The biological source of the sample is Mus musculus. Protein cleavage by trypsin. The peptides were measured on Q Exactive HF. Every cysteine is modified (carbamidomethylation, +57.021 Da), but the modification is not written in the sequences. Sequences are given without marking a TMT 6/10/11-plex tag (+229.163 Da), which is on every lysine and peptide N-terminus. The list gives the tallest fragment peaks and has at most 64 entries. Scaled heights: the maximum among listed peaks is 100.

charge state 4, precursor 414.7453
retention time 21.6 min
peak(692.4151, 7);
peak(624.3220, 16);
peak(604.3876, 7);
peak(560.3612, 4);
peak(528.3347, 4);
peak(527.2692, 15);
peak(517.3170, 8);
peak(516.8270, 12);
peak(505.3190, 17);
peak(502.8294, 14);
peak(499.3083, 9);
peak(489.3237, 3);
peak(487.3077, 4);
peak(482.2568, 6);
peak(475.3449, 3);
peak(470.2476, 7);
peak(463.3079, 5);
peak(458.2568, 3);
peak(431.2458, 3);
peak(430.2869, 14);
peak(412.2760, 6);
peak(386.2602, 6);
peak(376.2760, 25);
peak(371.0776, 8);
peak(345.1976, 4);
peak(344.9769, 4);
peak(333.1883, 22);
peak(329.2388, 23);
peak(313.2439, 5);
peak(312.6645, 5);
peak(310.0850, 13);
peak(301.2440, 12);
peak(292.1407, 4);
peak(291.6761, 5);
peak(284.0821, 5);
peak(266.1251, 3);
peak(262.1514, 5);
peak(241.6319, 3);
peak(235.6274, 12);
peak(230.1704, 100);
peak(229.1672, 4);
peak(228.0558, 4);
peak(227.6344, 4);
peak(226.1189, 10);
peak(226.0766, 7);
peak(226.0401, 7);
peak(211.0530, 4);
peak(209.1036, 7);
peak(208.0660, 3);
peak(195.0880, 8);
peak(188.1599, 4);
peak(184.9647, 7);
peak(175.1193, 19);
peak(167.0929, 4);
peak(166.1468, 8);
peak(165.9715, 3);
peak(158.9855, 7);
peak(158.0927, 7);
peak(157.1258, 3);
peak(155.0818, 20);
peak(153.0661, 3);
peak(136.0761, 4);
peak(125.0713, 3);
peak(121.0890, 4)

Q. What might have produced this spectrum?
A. VTSTGKPGHASR (confidence 0.99)

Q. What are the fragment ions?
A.
| m/z | ion |
|---|---|
| 230.1704 | intact tag |
| 329.2388 | b1+ |
| 333.1883 | y3+ |
| 175.1193 | y1+ |
| 624.3220 | y6+ |
| 527.2692 | y5+ |
| 430.2869 | b2+ |
| 516.8270 | b6++ |
| 301.2440 | a1+ |
| 235.6274 | y4++ |
| 499.3083 | b3-H2O+ |
| 517.3170 | b3+ |
| 470.2476 | y4+ |
| 158.0927 | y1-NH3+ |
| 412.2760 | b2-H2O+ |
| 262.1514 | y2+ |
| 312.6645 | y6++ |
| 292.1407 | internal PGH |
| 489.3237 | a3+ |
| 266.1251 | internal GHA |

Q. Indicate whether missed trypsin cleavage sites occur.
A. No missed cleavages.

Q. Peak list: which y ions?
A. y1, y2, y3, y4, y5 and y6.